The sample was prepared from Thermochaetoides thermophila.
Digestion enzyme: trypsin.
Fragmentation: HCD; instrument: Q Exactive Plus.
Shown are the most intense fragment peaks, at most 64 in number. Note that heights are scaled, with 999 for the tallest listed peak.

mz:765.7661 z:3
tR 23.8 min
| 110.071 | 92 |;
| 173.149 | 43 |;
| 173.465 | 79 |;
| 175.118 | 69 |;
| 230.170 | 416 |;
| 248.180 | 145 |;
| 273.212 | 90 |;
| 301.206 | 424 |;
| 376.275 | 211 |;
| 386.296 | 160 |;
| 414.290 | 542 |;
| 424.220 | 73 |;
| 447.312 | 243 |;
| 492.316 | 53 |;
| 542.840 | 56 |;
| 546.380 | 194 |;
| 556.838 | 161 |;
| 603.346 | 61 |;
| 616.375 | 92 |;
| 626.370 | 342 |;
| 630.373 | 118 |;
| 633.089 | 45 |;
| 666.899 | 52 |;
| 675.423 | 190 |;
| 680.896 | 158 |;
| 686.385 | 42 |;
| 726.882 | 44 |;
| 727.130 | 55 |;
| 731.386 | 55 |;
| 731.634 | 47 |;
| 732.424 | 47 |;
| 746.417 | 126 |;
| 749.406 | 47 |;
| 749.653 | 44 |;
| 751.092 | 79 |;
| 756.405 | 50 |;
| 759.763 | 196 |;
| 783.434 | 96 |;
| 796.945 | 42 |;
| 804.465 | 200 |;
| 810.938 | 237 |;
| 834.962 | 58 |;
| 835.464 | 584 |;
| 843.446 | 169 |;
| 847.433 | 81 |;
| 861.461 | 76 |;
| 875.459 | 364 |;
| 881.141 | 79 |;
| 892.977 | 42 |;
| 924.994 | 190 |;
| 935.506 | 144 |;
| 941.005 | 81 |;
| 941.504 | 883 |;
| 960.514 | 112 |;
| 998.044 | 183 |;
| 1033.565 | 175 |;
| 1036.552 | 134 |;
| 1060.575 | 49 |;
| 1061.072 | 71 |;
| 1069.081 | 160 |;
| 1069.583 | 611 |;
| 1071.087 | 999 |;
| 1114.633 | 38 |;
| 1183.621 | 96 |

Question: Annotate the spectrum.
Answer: {"376.28": "y1 +K[TMT6plex]", "447.31": "y2 +A", "546.38": "y3 +V", "675.42": "y4 +E", "804.47": "y5 +E", "935.51": "y6 +M", "1036.55": "y7 +T", "1183.62": "y8 +F", "835.46": "y10++ +K[TMT6plex]E", "892.98": "y11++ +D", "941.50": "y12++ +P", "998.04": "y13++ +I", "301.21": "b1 +[TMT6plex]-A", "414.29": "b2 +I", "626.37": "b4 +PD", "492.32": "b5++ +K[TMT6plex]", "556.84": "b6++ +E", "630.37": "b7++ +F", "680.90": "b8++ +T", "746.42": "b9++ +M", "810.94": "b10++ +E", "875.46": "b11++ +E", "924.99": "b12++ +V", "960.51": "b13++ +A", "273.21": "a1", "386.30": "a2", "759.76": "precursor-H2O+++", "749.41": "int DK[TMT6plex]EF", "230.17": "intact tag"}

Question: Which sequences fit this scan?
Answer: [TMT6plex]-AIPDK[TMT6plex]EFTMEEVAK[TMT6plex]
Estimated confidence: firm
Alternative assignments: n/a

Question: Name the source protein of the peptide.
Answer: fumarate reductase (NADH) (CTHT_0054940, G0SBV6, Chaetomium thermophilum), residues 537 to 550.